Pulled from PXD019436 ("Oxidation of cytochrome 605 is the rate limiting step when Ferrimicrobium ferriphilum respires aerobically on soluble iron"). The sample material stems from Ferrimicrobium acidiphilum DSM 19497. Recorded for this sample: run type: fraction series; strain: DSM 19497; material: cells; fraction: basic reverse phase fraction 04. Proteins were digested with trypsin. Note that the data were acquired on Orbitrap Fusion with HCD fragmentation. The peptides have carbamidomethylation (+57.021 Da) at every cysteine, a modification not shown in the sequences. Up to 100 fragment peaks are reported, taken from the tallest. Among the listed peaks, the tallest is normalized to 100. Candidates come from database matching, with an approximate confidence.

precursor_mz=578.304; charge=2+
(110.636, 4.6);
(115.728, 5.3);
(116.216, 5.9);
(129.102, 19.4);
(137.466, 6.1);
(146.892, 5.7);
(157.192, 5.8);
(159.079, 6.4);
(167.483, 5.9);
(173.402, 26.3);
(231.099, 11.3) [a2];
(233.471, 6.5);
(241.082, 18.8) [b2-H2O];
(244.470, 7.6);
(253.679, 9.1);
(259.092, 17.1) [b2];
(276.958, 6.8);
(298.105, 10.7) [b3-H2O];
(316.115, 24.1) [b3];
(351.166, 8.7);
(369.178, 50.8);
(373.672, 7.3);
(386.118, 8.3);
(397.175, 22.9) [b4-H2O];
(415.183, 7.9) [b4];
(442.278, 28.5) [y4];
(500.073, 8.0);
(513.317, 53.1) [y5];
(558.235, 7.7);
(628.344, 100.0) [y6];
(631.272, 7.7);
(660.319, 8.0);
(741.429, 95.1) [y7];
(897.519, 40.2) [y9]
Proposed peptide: EEGVIDAPLGR
Confidence: almost certain
Also possible: n/a
Modifications: none; Explained intensity: 65%; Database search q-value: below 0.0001; Species: Ferrimicrobium acidiphilum; Cleavage: one end was not made by the enzyme; Order not fixed by the main ion series: P8-R11